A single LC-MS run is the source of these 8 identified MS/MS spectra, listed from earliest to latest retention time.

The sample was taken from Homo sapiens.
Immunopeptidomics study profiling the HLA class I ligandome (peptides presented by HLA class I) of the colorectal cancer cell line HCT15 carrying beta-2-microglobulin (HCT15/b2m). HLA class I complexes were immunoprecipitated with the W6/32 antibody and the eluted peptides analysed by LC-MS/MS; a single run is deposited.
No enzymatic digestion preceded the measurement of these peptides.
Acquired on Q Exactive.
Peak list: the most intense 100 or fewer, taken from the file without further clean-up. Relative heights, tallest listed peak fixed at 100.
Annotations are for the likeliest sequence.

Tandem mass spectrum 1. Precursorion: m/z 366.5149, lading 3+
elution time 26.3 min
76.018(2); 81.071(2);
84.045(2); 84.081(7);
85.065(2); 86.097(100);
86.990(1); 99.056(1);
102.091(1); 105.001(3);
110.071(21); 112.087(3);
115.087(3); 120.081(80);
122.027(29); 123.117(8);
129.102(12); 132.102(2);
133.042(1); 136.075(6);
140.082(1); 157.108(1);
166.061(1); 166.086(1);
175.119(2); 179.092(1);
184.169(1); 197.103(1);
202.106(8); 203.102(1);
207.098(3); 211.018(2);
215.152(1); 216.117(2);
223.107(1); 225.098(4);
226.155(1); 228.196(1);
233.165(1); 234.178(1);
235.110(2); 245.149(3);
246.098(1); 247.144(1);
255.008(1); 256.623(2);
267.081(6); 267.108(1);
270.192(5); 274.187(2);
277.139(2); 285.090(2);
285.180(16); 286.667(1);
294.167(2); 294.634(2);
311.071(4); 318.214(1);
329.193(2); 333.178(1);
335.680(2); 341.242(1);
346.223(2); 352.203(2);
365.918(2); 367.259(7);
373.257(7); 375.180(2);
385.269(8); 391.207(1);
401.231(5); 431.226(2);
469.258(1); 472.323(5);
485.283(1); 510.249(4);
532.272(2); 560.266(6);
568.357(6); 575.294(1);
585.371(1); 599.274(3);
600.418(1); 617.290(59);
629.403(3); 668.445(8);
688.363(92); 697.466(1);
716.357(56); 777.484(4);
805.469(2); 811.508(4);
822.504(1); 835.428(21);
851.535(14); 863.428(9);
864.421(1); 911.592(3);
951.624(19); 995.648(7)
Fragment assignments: y1 = 122.027 | y2 = 235.110 | y6(3+) = 223.107 | b2 = 294.167 | b3 = 431.226 | b3(2+) = 216.117 | b4 = 560.266 | b5 = 617.290 | b6 = 716.357 | b7 = 863.428 | b2-NH3 = 277.139 | b5-H2O = 599.274 | a4 = 532.272 | a6 = 688.363 | a7 = 835.428 | int(VF) = 247.144 | int(HE) = 267.108 | immonium E-H2O = 84.045 | immonium L/I = 86.097 | immonium H = 110.071 | immonium R-NH3 = 112.087 | immonium F = 120.081
Peptide: HRHEGVFIC
Estimated confidence: 99%
Alternatives: n/a

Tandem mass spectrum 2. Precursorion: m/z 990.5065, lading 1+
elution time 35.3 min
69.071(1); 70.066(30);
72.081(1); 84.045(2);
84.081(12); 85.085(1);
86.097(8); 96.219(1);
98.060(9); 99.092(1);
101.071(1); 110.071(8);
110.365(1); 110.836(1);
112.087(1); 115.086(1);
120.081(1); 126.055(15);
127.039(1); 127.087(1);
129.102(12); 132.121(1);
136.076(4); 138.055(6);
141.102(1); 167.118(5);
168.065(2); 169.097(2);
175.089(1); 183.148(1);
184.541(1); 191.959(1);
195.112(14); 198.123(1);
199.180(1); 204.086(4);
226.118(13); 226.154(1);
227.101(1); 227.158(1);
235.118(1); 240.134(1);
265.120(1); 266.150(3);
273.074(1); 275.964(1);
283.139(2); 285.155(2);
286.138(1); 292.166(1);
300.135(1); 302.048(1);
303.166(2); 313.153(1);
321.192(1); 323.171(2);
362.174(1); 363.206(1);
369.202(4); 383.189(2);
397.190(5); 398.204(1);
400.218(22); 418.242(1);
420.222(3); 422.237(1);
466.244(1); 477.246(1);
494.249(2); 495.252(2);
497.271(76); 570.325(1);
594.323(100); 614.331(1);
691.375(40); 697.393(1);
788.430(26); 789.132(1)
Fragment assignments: y3 = 303.166 | y4 = 400.218 | y5 = 497.271 | y6 = 594.323 | y7 = 691.375 | y8 = 788.430 | b3 = 300.135 | b4 = 397.190 | y3-H2O = 285.155 | a2 = 175.089 | int(PP-CO) = 167.118 | int(PP) = 195.112 | int(PQ-CO) = 198.123 | int(PQ) = 226.118 | int(PQG) = 283.139 | int(PPP) = 292.166 | int(PPQ) = 323.171 | int(PPPQ) = 420.222 | int(PPPQG) = 477.246 | int(PPPPPQ) = 614.331 | immonium P = 70.066 | immonium V = 72.081 | immonium Q-NH3 = 84.045 | immonium Q = 101.071
Peptide: AMPPPPPQGV
Estimated confidence: 99%
Alternatives: n/a

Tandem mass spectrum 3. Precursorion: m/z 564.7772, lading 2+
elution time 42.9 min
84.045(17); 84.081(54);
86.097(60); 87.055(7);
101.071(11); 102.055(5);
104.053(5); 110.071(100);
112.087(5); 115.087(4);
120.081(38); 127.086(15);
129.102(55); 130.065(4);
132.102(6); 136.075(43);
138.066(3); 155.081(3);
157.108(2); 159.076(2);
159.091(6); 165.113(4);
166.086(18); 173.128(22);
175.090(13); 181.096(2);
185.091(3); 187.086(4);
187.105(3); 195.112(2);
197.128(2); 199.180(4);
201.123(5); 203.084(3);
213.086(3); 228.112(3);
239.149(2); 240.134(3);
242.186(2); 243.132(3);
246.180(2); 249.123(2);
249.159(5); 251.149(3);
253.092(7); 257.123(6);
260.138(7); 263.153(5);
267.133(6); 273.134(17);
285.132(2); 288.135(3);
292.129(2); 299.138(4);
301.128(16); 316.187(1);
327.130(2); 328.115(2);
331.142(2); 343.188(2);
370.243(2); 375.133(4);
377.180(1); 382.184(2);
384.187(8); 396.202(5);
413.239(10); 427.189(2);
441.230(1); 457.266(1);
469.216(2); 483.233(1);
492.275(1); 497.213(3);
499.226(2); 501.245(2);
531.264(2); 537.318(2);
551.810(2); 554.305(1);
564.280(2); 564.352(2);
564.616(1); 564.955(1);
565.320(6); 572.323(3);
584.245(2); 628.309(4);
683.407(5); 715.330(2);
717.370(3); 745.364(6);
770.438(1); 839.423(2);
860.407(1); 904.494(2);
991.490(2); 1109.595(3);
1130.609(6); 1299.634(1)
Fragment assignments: y1 = 132.102 | y3 = 384.187 | y5 = 628.309 | y6 = 715.330 | y8 = 991.490 | b2 = 301.128 | b4 = 501.245 | b6 = 745.364 | b8(2+) = 499.226 | y4-H2O(2+) = 257.123 | b3-H2O = 396.202 | b4-H2O = 483.233 | a2 = 273.134 | a6 = 717.370 | int(IS-CO) = 173.128 | int(SP) = 185.091 | int(IS) = 201.123 | int(HD) = 253.092 | int(FH) = 285.132 | int(PFH) = 382.184 | int(SPFH) = 469.216 | int(PFHD) = 497.213 | immonium L/I = 86.097 | immonium H = 110.071 | immonium F = 120.081 | immonium Y = 136.075
Peptide: HYISPFHDI
Estimated confidence: 99%
Alternatives: n/a

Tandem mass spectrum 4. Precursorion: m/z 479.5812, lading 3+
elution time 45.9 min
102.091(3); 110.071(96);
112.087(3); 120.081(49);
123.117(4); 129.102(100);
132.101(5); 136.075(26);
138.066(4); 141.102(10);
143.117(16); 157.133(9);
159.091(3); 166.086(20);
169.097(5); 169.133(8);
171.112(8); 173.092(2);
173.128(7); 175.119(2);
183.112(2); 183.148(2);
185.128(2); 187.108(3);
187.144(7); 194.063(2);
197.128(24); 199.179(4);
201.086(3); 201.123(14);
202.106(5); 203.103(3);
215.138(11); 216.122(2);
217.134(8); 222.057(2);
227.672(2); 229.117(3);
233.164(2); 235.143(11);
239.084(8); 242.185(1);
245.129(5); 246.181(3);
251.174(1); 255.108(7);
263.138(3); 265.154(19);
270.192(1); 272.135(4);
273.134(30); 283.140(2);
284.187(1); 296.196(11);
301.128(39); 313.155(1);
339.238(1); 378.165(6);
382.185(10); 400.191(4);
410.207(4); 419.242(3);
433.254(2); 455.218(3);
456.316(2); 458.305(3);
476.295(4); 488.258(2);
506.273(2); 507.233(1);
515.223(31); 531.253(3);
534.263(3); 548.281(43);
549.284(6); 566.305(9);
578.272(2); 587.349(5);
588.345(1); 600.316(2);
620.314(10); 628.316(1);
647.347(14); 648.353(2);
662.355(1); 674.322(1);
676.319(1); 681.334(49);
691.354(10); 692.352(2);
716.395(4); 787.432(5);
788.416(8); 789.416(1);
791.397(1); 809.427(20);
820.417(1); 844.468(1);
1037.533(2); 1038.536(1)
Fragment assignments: y1 = 166.086 | y2 = 313.155 | y3 = 410.207 | y4 = 566.305 | y5 = 681.334 | y6 = 809.427 | y8 = 1037.533 | b2 = 301.128 | b3 = 400.191 | b4 = 515.223 | b5 = 628.316 | b3-H2O = 382.185 | a2 = 273.134 | a5 = 600.316 | int(DL-CO) = 201.123 | int(PF-CO) = 217.134 | int(DL) = 229.117 | int(YV-CO) = 235.143 | int(LK) = 242.185 | int(PF) = 245.129 | int(YV) = 263.138 | int(DR) = 272.135 | int(YVD) = 378.165 | immonium H = 110.071 | immonium R-NH3 = 112.087 | immonium F = 120.081 | immonium Y = 136.075 | y8 13C = 1038.536
Peptide: HYVDLKDRPFF
Estimated confidence: 99%
Alternatives: n/a
Apparently also in the isolation window: RLYDVPANSMRL, charge 3, m/z 478.92; its peaks: y1 = 132.101 | b2 = 270.192 | y3 = 419.242 | b3 = 433.254 | y4 = 506.273 | b4 = 548.281 | y5 = 620.314 | b5 = 647.347 | y6 = 691.354

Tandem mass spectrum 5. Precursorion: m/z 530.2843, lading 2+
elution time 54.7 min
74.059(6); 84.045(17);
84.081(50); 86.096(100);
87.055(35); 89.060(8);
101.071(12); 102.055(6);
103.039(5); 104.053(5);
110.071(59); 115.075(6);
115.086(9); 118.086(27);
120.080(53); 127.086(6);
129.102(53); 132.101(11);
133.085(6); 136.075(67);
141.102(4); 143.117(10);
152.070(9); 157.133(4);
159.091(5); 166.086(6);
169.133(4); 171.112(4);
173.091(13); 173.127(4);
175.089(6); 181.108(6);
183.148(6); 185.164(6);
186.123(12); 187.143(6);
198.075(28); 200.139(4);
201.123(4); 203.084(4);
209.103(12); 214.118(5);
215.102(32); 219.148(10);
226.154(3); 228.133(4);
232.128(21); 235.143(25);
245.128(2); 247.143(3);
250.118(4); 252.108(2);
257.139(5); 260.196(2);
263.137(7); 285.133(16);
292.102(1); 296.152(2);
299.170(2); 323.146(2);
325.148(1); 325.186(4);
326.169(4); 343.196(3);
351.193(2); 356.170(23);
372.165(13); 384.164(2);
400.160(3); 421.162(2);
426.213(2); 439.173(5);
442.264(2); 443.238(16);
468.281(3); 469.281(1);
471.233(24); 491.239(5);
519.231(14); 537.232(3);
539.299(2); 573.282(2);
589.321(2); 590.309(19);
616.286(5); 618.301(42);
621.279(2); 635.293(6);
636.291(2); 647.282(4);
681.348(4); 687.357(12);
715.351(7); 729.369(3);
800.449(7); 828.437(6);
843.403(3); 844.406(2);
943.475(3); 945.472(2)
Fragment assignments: y1 = 118.086 | y2 = 232.128 | y4 = 442.264 | b2 = 263.137 | b4 = 471.233 | b5 = 618.301 | b6 = 715.351 | b7 = 828.437 | y2-H2O = 214.118 | y2-NH3 = 215.102 | b2-H2O = 245.128 | a2 = 235.143 | a4 = 443.238 | a5 = 590.309 | a6 = 687.357 | int(AH-CO) = 181.108 | int(IN-CO) = 200.139 | int(AH) = 209.103 | int(IN) = 228.133 | int(HF-CO) = 257.139 | int(HF) = 285.133 | int(PIN) = 325.186 | int(AHF) = 356.170 | int(YAH) = 372.165 | int(YAHF) = 519.231 | immonium L/I = 86.096 | immonium N = 87.055 | immonium H = 110.071 | immonium F = 120.080 | immonium Y = 136.075
Peptide: VYAHFPINV
Estimated confidence: 99%
Alternatives: n/a

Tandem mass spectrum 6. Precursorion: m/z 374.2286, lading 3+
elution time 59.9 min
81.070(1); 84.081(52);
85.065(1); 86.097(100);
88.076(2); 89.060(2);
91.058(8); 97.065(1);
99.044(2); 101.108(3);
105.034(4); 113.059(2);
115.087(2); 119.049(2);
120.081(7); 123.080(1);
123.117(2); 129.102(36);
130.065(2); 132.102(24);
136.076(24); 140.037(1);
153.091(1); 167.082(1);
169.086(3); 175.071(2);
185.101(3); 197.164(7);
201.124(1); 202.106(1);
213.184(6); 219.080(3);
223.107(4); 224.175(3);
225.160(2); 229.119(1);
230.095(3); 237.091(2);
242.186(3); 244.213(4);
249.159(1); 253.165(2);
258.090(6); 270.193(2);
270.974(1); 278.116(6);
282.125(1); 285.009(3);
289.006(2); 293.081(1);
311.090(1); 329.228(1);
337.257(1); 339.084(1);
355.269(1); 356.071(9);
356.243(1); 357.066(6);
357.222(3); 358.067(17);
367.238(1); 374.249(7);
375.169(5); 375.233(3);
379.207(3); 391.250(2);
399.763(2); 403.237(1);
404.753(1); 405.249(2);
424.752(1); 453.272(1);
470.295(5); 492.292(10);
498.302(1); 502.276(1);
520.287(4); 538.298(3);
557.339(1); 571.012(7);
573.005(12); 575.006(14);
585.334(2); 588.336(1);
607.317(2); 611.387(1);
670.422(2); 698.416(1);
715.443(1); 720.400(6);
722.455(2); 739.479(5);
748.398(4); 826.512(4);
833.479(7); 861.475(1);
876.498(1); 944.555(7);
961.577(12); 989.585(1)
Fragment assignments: y1 = 132.102 | y4 = 538.298 | b2 = 242.186 | b3 = 355.269 | b4 = 470.295 | b6 = 739.479 | b7 = 826.512 | b8 = 989.585 | y4-H2O = 520.287 | y6-H2O = 748.398 | y7-H2O = 861.475 | b2-H2O = 224.175 | b2-NH3 = 225.160 | b3-H2O = 337.257 | b4-NH3 = 453.272 | b6-NH3 = 722.455 | b7-H2O(2+) = 404.753 | b7-NH3(2+) = 405.249 | a1 = 101.108 | a8 = 961.577 | int(IRS) = 357.222 | int(LDIR) = 498.302 | immonium K-NH3 = 84.081 | immonium L/I = 86.097 | immonium Y = 136.076
Peptide: KLLDIRSYL
Estimated confidence: 99%
Alternatives: n/a

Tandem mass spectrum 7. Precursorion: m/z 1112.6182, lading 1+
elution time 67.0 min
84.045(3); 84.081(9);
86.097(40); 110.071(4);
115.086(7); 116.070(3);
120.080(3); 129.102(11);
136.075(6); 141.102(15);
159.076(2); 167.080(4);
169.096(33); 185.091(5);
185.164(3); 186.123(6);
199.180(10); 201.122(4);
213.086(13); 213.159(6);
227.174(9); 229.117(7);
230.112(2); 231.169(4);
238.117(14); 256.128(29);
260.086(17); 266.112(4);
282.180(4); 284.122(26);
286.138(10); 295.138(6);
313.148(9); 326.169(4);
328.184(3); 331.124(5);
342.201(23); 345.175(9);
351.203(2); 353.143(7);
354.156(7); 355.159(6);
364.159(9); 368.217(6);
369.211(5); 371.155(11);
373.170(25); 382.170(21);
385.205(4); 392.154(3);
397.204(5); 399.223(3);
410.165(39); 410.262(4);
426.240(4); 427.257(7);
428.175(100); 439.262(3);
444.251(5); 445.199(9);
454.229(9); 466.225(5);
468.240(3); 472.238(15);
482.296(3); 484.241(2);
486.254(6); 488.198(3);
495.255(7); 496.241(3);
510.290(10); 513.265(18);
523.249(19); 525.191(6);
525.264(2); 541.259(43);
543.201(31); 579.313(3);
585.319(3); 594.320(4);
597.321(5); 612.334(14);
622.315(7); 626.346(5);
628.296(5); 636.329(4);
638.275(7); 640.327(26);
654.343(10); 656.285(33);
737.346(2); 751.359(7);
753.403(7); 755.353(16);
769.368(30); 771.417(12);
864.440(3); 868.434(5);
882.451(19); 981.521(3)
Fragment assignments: y2 = 231.169 | y8 = 771.417 | b2 = 227.174 | b3 = 342.201 | b5 = 510.290 | b6 = 597.321 | b7 = 654.343 | b8 = 769.368 | b9 = 882.451 | b10 = 981.521 | y2-H2O = 213.159 | y6-H2O = 585.319 | y9-H2O = 868.434 | b6-H2O = 579.313 | b7-H2O = 636.329 | b8-H2O = 751.359 | b9-H2O = 864.440 | a2 = 199.180 | a5 = 482.296 | a7 = 626.346 | immonium L/I = 86.097
Peptide: LLDPASGDLVI
Estimated confidence: 99%
Alternatives: n/a

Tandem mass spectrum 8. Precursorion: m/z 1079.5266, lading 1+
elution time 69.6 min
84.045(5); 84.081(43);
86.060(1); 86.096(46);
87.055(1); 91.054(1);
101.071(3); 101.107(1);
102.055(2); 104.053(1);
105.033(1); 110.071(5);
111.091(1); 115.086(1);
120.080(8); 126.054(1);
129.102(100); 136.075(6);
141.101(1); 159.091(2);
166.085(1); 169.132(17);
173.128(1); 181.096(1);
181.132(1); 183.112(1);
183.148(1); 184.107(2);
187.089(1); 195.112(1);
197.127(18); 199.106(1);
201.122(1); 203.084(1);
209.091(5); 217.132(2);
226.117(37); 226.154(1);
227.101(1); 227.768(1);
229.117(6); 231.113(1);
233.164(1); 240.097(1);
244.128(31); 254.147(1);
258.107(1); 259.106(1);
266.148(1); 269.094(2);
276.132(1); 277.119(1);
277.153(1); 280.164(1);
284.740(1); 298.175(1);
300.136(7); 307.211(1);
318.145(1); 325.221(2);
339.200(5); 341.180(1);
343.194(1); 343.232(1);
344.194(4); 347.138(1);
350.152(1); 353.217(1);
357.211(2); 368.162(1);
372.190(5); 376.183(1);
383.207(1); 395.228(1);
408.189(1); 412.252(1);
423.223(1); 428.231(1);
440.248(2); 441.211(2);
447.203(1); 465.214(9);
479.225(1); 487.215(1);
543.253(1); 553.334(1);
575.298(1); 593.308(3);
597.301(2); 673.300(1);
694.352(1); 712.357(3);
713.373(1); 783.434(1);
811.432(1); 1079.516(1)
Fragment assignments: y1 = 166.085 | y2 = 269.094 | y3 = 368.162 | y4 = 465.214 | y5 = 593.308 | b2 = 259.106 | b3 = 372.190 | b4 = 487.215 | b6 = 712.357 | b7 = 811.432 | y3-H2O = 350.152 | y4-H2O = 447.203 | b5-H2O = 597.301 | b6-H2O = 694.352 | a1 = 84.045 | a2 = 231.113 | a3 = 344.194 | a7 = 783.434 | prec = 1079.516 | int(PVC) = 300.136 | int(KPV) = 325.221 | int(DKP) = 341.180 | int(IDK) = 357.211 | int(FID) = 376.183 | int(KPVC) = 428.231 | int(DKPV) = 440.248 | immonium K-NH3 = 84.081 | immonium L/I = 86.096 | immonium Q = 101.071 | immonium K = 101.107 | immonium F = 120.080
Peptide: (-17.03)-QFIDKPVCF
Estimated confidence: 99%
Alternatives: n/a